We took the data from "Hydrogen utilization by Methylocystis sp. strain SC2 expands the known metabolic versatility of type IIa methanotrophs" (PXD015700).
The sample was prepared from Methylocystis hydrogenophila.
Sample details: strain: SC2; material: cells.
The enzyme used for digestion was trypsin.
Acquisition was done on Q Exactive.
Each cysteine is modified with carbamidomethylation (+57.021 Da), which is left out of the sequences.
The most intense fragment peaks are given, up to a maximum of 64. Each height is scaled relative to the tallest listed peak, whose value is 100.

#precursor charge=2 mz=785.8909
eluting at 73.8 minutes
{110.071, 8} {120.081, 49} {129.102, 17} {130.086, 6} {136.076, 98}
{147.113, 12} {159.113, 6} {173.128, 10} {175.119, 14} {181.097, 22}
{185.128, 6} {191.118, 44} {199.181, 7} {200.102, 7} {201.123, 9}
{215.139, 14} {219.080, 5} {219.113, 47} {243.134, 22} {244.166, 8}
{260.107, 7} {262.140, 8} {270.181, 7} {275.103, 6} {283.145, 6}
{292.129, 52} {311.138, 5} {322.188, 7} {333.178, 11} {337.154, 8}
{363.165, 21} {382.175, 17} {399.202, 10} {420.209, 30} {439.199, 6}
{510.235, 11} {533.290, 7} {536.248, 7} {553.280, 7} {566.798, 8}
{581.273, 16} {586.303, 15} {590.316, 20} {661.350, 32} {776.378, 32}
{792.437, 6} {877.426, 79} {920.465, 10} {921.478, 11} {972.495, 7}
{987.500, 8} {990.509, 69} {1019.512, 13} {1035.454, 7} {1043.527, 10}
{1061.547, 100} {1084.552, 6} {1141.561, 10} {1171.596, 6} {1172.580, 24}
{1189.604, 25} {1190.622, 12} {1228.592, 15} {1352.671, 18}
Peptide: AFYQALTDAGLSADK
Certainty: high
Modified residues: none
Formula: C70H107N17O24
Mass error: -0.2 ppm
Intensity explained: 78%
Cleavages seen: 13 of 14
From protein: Urea ABC transporter substrate-binding protein (F7D13_12120, A0ABX6EK52)
Position in protein: 255-269
Observed mass: 1569.767 Da
Order not shown by the fragments: A1-F2
Fragment assignments:
{110.071, 8} [?] {120.081, 49} [immonium F] {129.102, 17} [y1-H2O] {130.086, 6} [y1-NH3] {136.076, 98} [immonium Y]
{147.113, 12} [y1] {159.113, 6} [?] {173.128, 10} [int LS-CO] {175.119, 14} [?] {181.097, 22} [?]
{185.128, 6} [int AL] {191.118, 44} [a2] {199.181, 7} [?] {200.102, 7} [int QA] {201.123, 9} [int LS]
{215.139, 14} [int LT] {219.080, 5} [?] {219.113, 47} [b2] {243.134, 22} [?] {244.166, 8} [?]
{260.107, 7} [?] {262.140, 8} [y2] {270.181, 7} [?] {275.103, 6} [?] {283.145, 6} [int FY-CO]
{292.129, 52} [int YQ] {311.138, 5} [int FY] {322.188, 7} [?] {333.178, 11} [y3] {337.154, 8} [?]
{363.165, 21} [int YQA] {382.175, 17} [b3] {399.202, 10} [?] {420.209, 30} [y4] {439.199, 6} [int FYQ]
{510.235, 11} [b4] {533.290, 7} [y5] {536.248, 7} [?] {553.280, 7} [a5] {566.798, 8} [?]
{581.273, 16} [b5] {586.303, 15} [y12-H2O 2+] {590.316, 20} [y6] {661.350, 32} [y7] {776.378, 32} [y8]
{792.437, 6} [?] {877.426, 79} [y9] {920.465, 10} [?] {921.478, 11} [?] {972.495, 7} [y10-H2O]
{987.500, 8} [?] {990.509, 69} [y10] {1019.512, 13} [?] {1035.454, 7} [?] {1043.527, 10} [?]
{1061.547, 100} [y11] {1084.552, 6} [?] {1141.561, 10} [?] {1171.596, 6} [y12-H2O] {1172.580, 24} [y12-NH3]
{1189.604, 25} [y12] {1190.622, 12} [?] {1228.592, 15} [?] {1352.671, 18} [y13]